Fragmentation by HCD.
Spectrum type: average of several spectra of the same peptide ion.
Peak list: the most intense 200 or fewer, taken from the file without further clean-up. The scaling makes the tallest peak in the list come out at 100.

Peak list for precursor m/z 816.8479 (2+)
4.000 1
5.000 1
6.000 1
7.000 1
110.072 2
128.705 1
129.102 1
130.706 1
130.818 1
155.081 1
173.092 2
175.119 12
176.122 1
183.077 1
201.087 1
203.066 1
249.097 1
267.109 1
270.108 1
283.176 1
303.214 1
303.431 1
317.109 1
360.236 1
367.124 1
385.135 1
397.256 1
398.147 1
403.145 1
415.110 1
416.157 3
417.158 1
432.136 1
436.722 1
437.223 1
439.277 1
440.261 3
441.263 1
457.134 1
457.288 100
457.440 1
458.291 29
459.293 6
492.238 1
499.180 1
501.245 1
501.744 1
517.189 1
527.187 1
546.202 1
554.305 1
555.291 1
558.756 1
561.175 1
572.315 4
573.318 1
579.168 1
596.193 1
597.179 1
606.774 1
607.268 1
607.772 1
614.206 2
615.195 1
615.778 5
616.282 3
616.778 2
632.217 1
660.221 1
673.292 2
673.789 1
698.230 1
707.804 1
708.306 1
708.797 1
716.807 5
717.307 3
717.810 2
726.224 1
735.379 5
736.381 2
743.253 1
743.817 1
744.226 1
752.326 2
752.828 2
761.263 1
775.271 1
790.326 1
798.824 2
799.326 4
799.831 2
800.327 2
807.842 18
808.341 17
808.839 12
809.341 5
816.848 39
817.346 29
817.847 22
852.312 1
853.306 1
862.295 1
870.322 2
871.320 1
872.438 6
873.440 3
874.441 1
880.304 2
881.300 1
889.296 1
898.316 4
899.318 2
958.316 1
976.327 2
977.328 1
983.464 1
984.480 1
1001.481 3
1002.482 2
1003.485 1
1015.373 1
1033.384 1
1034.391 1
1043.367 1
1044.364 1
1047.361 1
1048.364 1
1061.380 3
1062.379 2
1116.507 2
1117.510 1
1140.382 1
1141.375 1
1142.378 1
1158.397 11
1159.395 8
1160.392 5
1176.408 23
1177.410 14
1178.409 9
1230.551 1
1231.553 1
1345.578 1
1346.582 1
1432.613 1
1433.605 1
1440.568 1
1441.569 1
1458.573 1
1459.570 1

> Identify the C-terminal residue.
Arginine, R.

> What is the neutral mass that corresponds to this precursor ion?
It comes to 1631.681 Da, via (m/z − 1.00728) × 2.

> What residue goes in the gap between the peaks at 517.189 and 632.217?
The gap is 115.028, which matches aspartate (D), residue mass 115.027.

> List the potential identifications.
EASDNDEHYDPGKR [99%]

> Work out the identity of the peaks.
110.072,imm. H
155.081,PG internal
173.092,a2
175.119,y1
176.122,y1 iso1
183.077,b2-H2O
201.087,b2
203.066,SD internal
249.097,EH-H2O internal
267.109,EH internal
270.108,b3-H2O
283.176,PGK internal
303.214,y2
317.109,SDN internal
360.236,y3
385.135,b4-H2O
403.145,b4
416.157,HYD internal
417.158,HYD internal iso1
432.136,SDND internal
436.722,y7 2+
437.223,y7 2+ iso1
439.277,y4-H2O
440.261,y4-NH3
441.263,y4-NH3 iso1
457.288,y4
458.291,y4 iso1
459.293,y4 iso2
492.238,y8-H2O 2+
499.180,b5-H2O
501.245,y8 2+
501.744,y8 2+ iso1
517.189,b5
554.305,y5-H2O
555.291,y5-NH3
558.756,y9 2+
572.315,y5
573.318,y5 iso1
606.774,y10-H2O 2+
607.268,y10-NH3 2+
607.772,y10-NH3 2+ iso1
614.206,b6-H2O
615.195,b6-NH3
615.778,y10 2+
616.282,y10 2+ iso1
616.778,y10 2+ iso2
632.217,b6
673.292,y11 2+
673.789,y11 2+ iso1
707.804,y12-H2O 2+
708.306,y12-H2O 2+ iso1
708.797,y12-H2O 2+ iso2
716.807,y12 2+
717.307,y12 2+ iso1
717.810,y12 2+ iso2
735.379,y6
736.381,y6 iso1
743.253,b7-H2O
743.817,y13-NH3 2+
744.226,b7-NH3
752.326,y13 2+
752.828,y13 2+ iso1
761.263,b7
807.842,precursor-H2O 2+
808.341,precursor-H2O 2+ iso1
808.839,precursor-H2O 2+ iso2
809.341,precursor-H2O 2+ iso3
816.848,precursor 2+
817.346,precursor 2+ iso1
817.847,precursor 2+ iso2
870.322,a8
871.320,a8 iso1
872.438,y7
873.440,y7 iso1
874.441,y7 iso2
880.304,b8-H2O
881.300,b8-H2O iso1
898.316,b8
899.318,b8 iso1
983.464,y8-H2O
1001.481,y8
1002.482,y8 iso1
1003.485,y8 iso2
1033.384,a9
1034.391,a9 iso1
1043.367,b9-H2O
1044.364,b9-H2O iso1
1061.380,b9
1062.379,b9 iso1
1116.507,y9
1117.510,y9 iso1
1158.397,b10-H2O
1159.395,b10-H2O iso1
1160.392,b10-H2O iso2
1176.408,b10
1177.410,b10 iso1
1178.409,b10 iso2
1230.551,y10
1231.553,y10 iso1
1345.578,y11
1346.582,y11 iso1
1432.613,y12
1433.605,y12 iso1
1440.568,b13-H2O
1441.569,b13-H2O iso1
1458.573,b13
1459.570,b13 iso1

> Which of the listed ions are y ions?
y1, y2, y3, y4, y5, y6, y7, y8, y9, y10, y11, y12 and y13.